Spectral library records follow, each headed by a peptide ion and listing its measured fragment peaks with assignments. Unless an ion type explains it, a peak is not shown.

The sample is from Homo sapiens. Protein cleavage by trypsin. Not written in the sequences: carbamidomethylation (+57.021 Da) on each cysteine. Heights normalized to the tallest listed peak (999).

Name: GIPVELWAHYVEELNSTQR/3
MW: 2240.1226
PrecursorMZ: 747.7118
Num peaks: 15
439.254 10 int. IPVE
491.255 56 y4
605.299 125 y5
609.354 18 b6
688.344 11 y11++
696.371 11 int. PVELWA
718.381 38 y6
847.431 13 y7
976.470 42 y8
987.492 39 y16++
1075.544 11 y9
1727.850 13 y14-H2O
1874.904 141 y15
2053.002 130 y17-H2O
2071.026 999 y17
P(correct): 99%

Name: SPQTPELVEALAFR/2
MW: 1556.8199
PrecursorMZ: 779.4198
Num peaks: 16
295.138 51 b3-H2O
396.187 109 b4-H2O
414.197 475 b4
506.311 57 y4
640.296 48 b6
706.381 52 y6
770.408 38 parent-H2O++
805.457 97 y7
852.451 84 b8
1047.573 50 y9
1144.637 999 y10
1245.687 183 y11
1355.710 102 y12-H2O
1373.749 74 y12
1470.793 83 y13
1557.827 635 parent
P(correct): 99%

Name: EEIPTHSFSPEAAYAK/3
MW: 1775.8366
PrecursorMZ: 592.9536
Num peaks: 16
218.149 208 y2
381.214 185 y3
452.247 379 y4
523.282 480 y5
603.278 176 int. PEAAYA
604.291 399 y11++
652.337 130 y6
694.825 124 y13-NH3++
703.340 454 y13++
749.381 995 y7
759.883 443 y14++
836.419 187 y8
983.488 326 y9
1010.451 242 b9-H2O
1070.503 206 y10
1405.672 999 y13
P(correct): 99%